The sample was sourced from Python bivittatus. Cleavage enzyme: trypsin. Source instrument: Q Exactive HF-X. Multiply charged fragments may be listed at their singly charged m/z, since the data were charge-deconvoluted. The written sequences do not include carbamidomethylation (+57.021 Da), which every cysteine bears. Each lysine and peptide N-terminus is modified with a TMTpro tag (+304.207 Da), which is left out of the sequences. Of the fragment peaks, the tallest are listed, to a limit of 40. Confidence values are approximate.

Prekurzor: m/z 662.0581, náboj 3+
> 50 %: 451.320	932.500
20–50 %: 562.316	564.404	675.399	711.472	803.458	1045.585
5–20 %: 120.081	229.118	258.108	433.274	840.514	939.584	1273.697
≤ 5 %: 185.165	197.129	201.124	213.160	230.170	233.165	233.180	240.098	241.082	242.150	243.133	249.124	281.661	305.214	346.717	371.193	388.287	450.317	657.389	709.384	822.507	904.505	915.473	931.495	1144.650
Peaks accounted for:
  451.320 y1+ +K
  564.404 y2+ +L
  711.472 y3+ +F
  840.514 y4+ +E
  939.584 y5+ +V
  433.274 b1+ +Q
  562.316 b2+ +E
  675.399 b3+ +L
  803.458 b4+ +Q
  932.500 b5+ +E
  1045.585 b6+ +I
  1144.650 b7+ +V
  1273.697 b8+ +E
  822.507 y4-H2O+
  657.389 b3-H2O+
  915.473 b5-NH3+
  904.505 a5+
  185.165 internal IV-CO
  201.124 internal VE-CO
  213.160 internal IV
  229.118 internal VE
  240.098 internal QE-H2O
  242.150 internal LQ
  243.133 internal EL
  258.108 internal QE
  371.193 internal ELQ
  120.081 immonium F
  305.214 tag ion
ID: QELQEIVEFLK
ID confidence: 0.99
Chemical formula: C79[13C]14H152N16[15N]4O26 | Calculated mass: 1983.1538 Da | Bond coverage: 10 of 10 | From protein: ATP-dependent zinc metalloprotease YME1L1 (YME1L1, A0A9F2NGF7) | Measured neutral mass: 1983.152 Da | Stretches of unproven order: none